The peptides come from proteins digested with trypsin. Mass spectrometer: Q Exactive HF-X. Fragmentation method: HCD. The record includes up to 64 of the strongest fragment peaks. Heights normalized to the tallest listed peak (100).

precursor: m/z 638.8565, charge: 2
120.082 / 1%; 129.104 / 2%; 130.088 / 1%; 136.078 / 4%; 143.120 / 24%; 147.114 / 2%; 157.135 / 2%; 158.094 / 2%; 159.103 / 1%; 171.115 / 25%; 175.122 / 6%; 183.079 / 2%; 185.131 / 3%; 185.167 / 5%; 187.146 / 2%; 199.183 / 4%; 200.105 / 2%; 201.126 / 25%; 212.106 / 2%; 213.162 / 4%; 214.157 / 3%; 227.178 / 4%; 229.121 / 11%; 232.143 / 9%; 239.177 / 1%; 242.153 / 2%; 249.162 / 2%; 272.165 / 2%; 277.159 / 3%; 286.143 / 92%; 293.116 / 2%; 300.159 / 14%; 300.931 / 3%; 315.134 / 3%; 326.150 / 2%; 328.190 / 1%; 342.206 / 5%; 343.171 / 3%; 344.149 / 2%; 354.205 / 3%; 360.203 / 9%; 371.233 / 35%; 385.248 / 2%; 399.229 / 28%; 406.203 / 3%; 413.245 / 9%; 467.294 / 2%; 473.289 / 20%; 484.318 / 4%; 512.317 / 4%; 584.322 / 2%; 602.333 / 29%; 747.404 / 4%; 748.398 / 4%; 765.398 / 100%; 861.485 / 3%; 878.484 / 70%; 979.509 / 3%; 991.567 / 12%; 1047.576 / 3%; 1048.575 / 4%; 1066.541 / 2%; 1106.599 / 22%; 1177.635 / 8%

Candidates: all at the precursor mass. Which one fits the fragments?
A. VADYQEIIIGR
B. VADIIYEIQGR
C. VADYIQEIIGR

Answer B: VADIIYEIQGR.

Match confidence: 0.99
Assigned peaks: 136.078 imm. Y; 143.120 a2; 158.094 y1-NH3; 171.115 b2; 175.122 y1; 199.183 int. II-CO; 201.126 int. DI-CO; 214.157 int. IQ-CO; 227.178 int. II; 229.121 int. DI; 232.143 y2; 242.153 int. IQ; 249.162 int. IY-CO; 277.159 int. IY; 286.143 b3; 293.116 int. YE; 300.159 int. ADI; 342.206 int. DII; 360.203 y3; 371.233 a4; 399.229 b4; 406.203 int. IYE; 413.245 int. ADII; 473.289 y4; 484.318 a5; 512.317 b5; 584.322 y5-H2O; 602.333 y5; 765.398 y6; 878.484 y7; 991.567 y8; 1106.599 y9; 1177.635 y10